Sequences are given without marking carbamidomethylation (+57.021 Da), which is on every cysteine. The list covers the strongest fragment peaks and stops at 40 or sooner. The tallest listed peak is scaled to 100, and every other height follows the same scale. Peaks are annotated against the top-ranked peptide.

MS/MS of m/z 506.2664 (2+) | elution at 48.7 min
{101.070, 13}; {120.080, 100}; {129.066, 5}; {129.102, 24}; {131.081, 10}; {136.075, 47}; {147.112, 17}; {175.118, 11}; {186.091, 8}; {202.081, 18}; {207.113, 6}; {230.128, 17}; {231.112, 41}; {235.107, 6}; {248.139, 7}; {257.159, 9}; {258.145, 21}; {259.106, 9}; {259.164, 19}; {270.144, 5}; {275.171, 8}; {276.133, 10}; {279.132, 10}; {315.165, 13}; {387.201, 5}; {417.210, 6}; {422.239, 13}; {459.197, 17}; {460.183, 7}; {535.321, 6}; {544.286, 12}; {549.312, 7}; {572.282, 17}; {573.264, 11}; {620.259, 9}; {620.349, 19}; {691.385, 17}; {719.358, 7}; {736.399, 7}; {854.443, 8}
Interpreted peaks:
147.11  y1+
275.17  y2+
422.24  y3+
535.32  y4+
736.40  y6+
276.13  b2+
129.10  y1-H2O+
257.16  y2-H2O+
258.15  y2-NH3+
259.11  b2-NH3+
459.20  b4-H2O+
460.18  b4-NH3+
572.28  b5-H2O+
573.26  b5-NH3+
719.36  b6-H2O+
101.07  a1+
248.14  a2+
202.08  internal SN
207.11  internal FS-CO
235.11  internal FS
315.17  internal SNL
120.08  F immonium
Best hit: QFSNLFQK
Chance of being right: 99%
Runners-up: nothing close
Formula: C47H70N12O13 | Monoisotopic mass: 1010.5185 Da | Mass error: -0.3 ppm | Bonds covered: 5 of 7 | From protein: Small ribosomal subunit protein uS4 (rpsD, A0AA87NLE2) | Position in protein: 70-77 | Measured neutral mass: 1010.518 Da | Order not shown by the fragments: Q1-F2, S3-N4

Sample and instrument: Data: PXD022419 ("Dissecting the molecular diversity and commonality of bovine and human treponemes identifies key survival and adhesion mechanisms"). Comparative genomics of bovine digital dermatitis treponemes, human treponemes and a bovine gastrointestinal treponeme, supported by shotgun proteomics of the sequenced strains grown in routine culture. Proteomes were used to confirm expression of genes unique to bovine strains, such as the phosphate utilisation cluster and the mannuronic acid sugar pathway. The sample: material: cell pellet. Protease used: trypsin. Measurements were performed with Q Exactive as the instrument.